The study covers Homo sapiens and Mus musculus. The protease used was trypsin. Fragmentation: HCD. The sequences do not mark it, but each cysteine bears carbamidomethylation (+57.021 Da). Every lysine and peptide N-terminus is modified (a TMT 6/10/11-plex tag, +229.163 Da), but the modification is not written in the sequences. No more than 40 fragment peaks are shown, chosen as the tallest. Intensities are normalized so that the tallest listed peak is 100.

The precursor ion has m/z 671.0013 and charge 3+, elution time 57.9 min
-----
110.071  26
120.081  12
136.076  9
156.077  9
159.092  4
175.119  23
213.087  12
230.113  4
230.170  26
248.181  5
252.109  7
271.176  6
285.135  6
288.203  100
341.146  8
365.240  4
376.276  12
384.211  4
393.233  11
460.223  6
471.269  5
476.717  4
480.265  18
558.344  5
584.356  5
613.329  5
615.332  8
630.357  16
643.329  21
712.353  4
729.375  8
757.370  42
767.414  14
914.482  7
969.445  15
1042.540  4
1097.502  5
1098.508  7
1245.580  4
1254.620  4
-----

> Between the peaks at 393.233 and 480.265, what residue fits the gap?
The residue mass of serine (S) is 87.032, which matches the gap of 87.032.

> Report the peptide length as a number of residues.
It has 14 residues.

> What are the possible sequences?
YSYNPDQFHNIDIR
How sure: almost certain

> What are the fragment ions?
Imm-H at 110.071, Imm-F at 120.081, Imm-Y at 136.076, y1 at 175.119, int(PD) at 213.087, cleaved tag at 230.170, int(HN) at 252.109, y2-NH3 at 271.176, int(FH) at 285.135, y2 at 288.203, int(PDQ) at 341.146, a1 at 365.240, y6^2 at 384.211, b1 at 393.233, b2 at 480.265, y5-NH3 at 613.329, a3 at 615.332, y5 at 630.357, b3 at 643.329, a4 at 729.375, b4 at 757.370, y6 at 767.414, y7 at 914.482, b6 at 969.445, y8 at 1042.540, b7 at 1097.502, y10 at 1254.620

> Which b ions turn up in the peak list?
b1, b2, b3, b4, b6 and b7.

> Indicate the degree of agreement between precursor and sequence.
The error is +1.1 ppm relative to the theoretical m/z of 671.0006.